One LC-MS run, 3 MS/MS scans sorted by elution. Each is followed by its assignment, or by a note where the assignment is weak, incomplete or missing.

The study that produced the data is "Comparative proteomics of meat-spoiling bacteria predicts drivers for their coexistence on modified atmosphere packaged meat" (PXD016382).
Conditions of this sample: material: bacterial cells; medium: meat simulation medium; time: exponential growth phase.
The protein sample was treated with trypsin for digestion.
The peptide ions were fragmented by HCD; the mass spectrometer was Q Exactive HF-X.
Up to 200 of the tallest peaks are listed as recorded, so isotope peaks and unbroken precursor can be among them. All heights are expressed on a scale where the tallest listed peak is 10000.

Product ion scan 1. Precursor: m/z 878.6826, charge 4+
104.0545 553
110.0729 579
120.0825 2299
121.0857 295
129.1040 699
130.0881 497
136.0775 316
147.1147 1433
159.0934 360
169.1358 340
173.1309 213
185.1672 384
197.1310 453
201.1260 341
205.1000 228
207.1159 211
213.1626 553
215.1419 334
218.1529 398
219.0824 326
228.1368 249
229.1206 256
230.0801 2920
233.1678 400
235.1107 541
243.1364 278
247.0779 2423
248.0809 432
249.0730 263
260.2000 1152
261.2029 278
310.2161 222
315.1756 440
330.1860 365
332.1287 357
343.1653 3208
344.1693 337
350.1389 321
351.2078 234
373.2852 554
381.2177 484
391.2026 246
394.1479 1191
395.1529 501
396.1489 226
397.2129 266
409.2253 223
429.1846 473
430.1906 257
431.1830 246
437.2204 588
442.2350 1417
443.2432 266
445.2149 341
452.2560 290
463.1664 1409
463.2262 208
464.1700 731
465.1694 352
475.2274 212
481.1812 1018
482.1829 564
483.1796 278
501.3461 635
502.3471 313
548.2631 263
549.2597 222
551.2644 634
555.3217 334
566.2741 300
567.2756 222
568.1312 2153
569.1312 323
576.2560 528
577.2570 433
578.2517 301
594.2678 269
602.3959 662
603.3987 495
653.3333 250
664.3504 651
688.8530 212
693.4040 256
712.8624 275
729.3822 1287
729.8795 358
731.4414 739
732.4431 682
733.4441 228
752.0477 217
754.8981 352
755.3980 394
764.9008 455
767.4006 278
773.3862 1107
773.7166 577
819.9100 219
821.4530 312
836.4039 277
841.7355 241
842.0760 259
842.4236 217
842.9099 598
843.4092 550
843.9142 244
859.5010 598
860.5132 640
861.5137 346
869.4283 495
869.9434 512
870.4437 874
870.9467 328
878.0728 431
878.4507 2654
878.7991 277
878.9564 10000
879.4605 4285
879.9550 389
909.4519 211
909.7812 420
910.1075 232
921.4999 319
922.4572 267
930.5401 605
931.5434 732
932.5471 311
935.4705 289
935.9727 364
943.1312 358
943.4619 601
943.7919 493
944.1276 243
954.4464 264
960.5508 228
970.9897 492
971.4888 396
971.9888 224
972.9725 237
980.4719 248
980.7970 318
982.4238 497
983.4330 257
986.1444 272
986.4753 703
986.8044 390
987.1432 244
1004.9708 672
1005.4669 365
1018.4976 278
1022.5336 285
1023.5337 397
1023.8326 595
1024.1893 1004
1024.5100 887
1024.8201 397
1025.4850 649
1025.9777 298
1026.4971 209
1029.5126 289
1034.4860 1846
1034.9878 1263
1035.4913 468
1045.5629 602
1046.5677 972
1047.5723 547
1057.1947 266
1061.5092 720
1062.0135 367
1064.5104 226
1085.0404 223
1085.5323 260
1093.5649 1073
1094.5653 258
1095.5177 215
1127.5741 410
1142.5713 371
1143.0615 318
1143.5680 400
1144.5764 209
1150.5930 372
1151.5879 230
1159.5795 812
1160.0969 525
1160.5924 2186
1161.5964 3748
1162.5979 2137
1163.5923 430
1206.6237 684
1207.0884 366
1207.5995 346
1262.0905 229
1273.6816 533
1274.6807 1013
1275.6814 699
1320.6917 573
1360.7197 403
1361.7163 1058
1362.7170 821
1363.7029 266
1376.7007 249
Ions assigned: 147.1147 (y1 +K), 982.4238 (y9), 1095.5177 (y10 +I), 548.2631 (y10 2+), 842.9099 (y16 2+), 935.4705 (y18 2+ +GK), 970.9897 (y19 2+ +A), 1085.0404 (y21 2+ +EV), 1142.5713 (y22 2+ +D), 1207.0884 (y23 2+ +Q(+0.98)), 986.4753 (y27 3+), 1057.1947 (y29 3+ +VI), 230.0801 (b2 +DN), 343.1653 (b3 +L), 442.2350 (b4 +V), 555.3217 (b5 +I), 129.1040 (y1-H2O), 130.0881 (y1-NH3), 767.4006 (b7-H2O), 1018.4976 (b19-NH3 2+), 228.1368 (internal VAG), 104.0545 (Imm-M), 110.0729 (Imm-H), 159.0934 (Imm-W), 344.1693 (b3 13C), 843.4092 (y16 2+ 13C), 843.9142 (y16 2+ 13C2), 935.9727 (y18 2+ 13C), 971.4888 (y19 2+ 13C), 971.9888 (y19 2+ 13C2), 983.4330 (y9 13C), 986.8044 (y27 3+ 13C), 987.1432 (y27 3+ 13C2), 1207.5995 (y23 2+ 13C)
Rank 1: DNLVIETWQQ(+0.98)DEVAGKPGAINHISMDTTNADK
Confidence: possible
Alternative assignments: DNLVIETWQ(+0.98)QDEVAGKPGAINHISMDTTNADK [unlikely]; DNLVIETWQQDEVAGKPGAINHISMDTTNADK via the M+1 peak [unlikely]
Organism: Leuconostoc gelidum | Neutral mass: 3510.701 Da

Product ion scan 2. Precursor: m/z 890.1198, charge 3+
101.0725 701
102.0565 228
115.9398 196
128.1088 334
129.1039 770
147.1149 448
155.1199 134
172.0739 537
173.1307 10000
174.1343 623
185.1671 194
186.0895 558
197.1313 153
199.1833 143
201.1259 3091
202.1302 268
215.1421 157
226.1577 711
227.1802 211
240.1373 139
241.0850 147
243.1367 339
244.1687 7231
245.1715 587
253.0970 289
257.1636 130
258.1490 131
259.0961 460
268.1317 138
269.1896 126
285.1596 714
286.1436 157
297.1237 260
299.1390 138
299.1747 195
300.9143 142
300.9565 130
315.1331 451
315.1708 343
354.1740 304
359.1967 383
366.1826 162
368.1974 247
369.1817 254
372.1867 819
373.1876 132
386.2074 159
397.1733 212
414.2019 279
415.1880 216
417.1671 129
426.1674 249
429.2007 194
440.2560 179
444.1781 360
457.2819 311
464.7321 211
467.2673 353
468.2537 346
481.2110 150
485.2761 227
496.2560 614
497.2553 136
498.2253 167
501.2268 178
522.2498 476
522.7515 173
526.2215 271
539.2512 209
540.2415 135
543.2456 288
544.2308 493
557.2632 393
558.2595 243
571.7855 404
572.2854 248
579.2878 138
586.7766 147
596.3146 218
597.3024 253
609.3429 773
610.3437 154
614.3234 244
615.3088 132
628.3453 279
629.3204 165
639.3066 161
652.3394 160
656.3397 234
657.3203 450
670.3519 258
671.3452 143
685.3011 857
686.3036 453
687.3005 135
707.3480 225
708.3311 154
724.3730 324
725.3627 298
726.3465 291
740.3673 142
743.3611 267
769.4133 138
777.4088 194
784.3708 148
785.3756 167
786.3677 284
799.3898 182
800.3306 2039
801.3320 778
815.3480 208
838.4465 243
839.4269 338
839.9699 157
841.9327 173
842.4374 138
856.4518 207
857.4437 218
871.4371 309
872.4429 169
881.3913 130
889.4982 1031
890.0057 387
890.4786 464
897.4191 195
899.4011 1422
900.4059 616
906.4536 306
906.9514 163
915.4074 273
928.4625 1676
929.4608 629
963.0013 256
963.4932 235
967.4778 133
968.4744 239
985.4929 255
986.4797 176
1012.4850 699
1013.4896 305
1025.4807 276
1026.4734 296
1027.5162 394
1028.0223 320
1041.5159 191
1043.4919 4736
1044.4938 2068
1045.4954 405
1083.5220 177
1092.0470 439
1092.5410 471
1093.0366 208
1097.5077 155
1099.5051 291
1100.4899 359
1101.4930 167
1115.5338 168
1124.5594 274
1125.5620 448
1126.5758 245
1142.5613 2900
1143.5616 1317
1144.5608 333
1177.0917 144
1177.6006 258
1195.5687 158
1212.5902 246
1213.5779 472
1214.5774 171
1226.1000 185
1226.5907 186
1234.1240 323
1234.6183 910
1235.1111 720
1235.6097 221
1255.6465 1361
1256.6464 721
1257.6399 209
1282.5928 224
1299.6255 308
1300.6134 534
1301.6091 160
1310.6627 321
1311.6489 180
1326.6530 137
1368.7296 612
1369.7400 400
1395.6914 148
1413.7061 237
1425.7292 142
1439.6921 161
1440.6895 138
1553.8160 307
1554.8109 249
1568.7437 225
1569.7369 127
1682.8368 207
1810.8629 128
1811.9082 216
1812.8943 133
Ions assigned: 147.1149 (y1 +K), 244.1687 (y2 +P), 359.1967 (y3 +D), 496.2560 (y4 +H), 609.3429 (y5 +L), 724.3730 (y6 +D), 871.4371 (y7 +F), 928.4625 (y8 +G), 464.7321 (y8 2+), 1043.4919 (y9 +N(+0.98)), 522.2498 (y9 2+), 1142.5613 (y10 +V), 571.7855 (y10 2+), 1255.6465 (y11 +L), 1368.7296 (y12 +L), 1553.8160 (y14 +GQ), 777.4088 (y14 2+), 1682.8368 (y15 +E), 841.9327 (y15 2+), 1811.9082 (y16 +E), 906.4536 (y16 2+), 963.0013 (y17 2+ +I), 1027.5162 (y18 2+ +E), 1092.0470 (y19 2+ +E), 1177.0917 (y21 2+ +GL), 1234.1240 (y22 2+ +N), 201.1259 (b2 +TV), 315.1708 (b3 +N), 372.1867 (b4 +G), 485.2761 (b5 +L), 614.3234 (b6 +E), 743.3611 (b7 +E), 856.4518 (b8 +I), 985.4929 (b9 +E), 1299.6255 (b12 +EGQ), 1212.5902 (b22 2+), 129.1039 (y1-H2O), 226.1577 (y2-H2O), 707.3480 (y6-NH3), 354.1740 (y6-NH3 2+), 1025.4807 (y9-H2O), 1026.4734 (y9-NH3), 1124.5594 (y10-H2O), 1083.5220 (y19-NH3 2+), 467.2673 (b5-H2O), 468.2537 (b5-NH3), 596.3146 (b6-H2O), 597.3024 (b6-NH3), 725.3627 (b7-H2O), 726.3465 (b7-NH3), 838.4465 (b8-H2O), 839.4269 (b8-NH3), 967.4778 (b9-H2O), 968.4744 (b9-NH3), 1097.5077 (b10-NH3), 1282.5928 (b12-NH3), 1395.6914 (b13-NH3), 173.1307 (a2), 457.2819 (a5), 172.0739 (internal NG), 186.0895 (internal GQ), 199.1833 (internal LL-CO), 215.1421 (internal LE-CO), 227.1802 (internal LL), 241.0850 (internal EE-H2O), 243.1367 (internal LE), 253.0970 (internal HD), 259.0961 (internal EE), 285.1596 (internal NGL), 297.1237 (internal EGQ-H2O), 299.1747 (internal GQL), 315.1331 (internal EGQ), 366.1826 (internal DLH), 414.2019 (internal NGLE), 429.2007 (internal GLEE), 444.1781 (internal EEGQ), 481.2110 (internal DLHD), 501.2268 (internal EEIE), 101.0725 (Imm-Q), 102.0565 (Imm-E), 174.1343 (a2 13C), 202.1302 (b2 13C), 245.1715 (y2 13C), 373.1876 (b4 13C), 497.2553 (y4 13C), 522.7515 (y9 2+ 13C), 572.2854 (y10 2+ 13C), 610.3437 (y5 13C), 842.4374 (y15 2+ 13C), 872.4429 (y7 13C), 906.9514 (y16 2+ 13C), 929.4608 (y8 13C), 1028.0223 (y18 2+ 13C), 1044.4938 (y9 13C), 1045.4954 (y9 13C2), 1092.5410 (y19 2+ 13C), 1093.0366 (y19 2+ 13C2), 1125.5620 (y10-H2O 13C), 1143.5616 (y10 13C), 1144.5608 (y10 13C2), 1177.6006 (y21 2+ 13C), 1234.6183 (y22 2+ 13C), 1235.1111 (y22 2+ 13C2), 1235.6097 (y22 2+ 13C3), 1256.6464 (y11 13C), 1257.6399 (y11 13C2), 1369.7400 (y12 13C), 1554.8109 (y14 13C)
Rank 1: TVNGLEEIEEGQLLVN(+0.98)GFDLHDPK via the M+1 peak
Confidence: probable
Alternative assignments: nothing close
Neutral mass: 2667.338 Da (M+1 peak) | Residues whose order the peaks leave open: T1-V2, G11-Q12

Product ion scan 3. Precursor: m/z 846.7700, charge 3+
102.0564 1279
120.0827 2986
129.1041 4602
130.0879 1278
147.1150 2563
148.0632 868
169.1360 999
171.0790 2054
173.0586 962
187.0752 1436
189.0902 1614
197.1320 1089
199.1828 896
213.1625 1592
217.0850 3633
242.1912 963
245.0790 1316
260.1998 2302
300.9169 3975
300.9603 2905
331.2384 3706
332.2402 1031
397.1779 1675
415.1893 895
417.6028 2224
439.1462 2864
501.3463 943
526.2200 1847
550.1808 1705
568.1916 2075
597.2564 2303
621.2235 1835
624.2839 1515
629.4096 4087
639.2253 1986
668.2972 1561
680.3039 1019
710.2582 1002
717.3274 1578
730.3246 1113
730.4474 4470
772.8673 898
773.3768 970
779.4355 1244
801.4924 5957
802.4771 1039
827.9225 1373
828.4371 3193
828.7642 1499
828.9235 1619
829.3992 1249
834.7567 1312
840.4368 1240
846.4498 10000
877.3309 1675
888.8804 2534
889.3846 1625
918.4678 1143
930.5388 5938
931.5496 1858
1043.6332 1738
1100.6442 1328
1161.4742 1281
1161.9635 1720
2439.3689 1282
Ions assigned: 147.1150 (y1 +K), 260.1998 (y2 +L), 331.2384 (y3 +A), 501.3463 (y5 +AV), 629.4096 (y7 +GA), 730.4474 (y8 +T), 801.4924 (y9 +A), 930.5388 (y10 +E), 1043.6332 (y11 +L), 439.1462 (b4), 568.1916 (b5 +E), 639.2253 (b6 +A), 710.2582 (b7 +A), 129.1041 (y1-H2O), 130.0879 (y1-NH3), 242.1912 (y2-H2O), 550.1808 (b5-H2O), 621.2235 (b6-H2O), 877.3309 (b9-H2O), 624.2839 (b12-H2O 2+), 415.1893 (internal GLDE), 102.0564 (Imm-E), 332.2402 (y3 13C), 931.5496 (y10 13C)
Rank 1: EGLDEAAANELKETLEATGAAVALK with an aluminium ion in place of three protons (+23.958 Da); the site is not settled
Confidence: probable
Alternative assignments: nothing close
Organism: Leuconostoc gelidum | Neutral mass: 2537.288 Da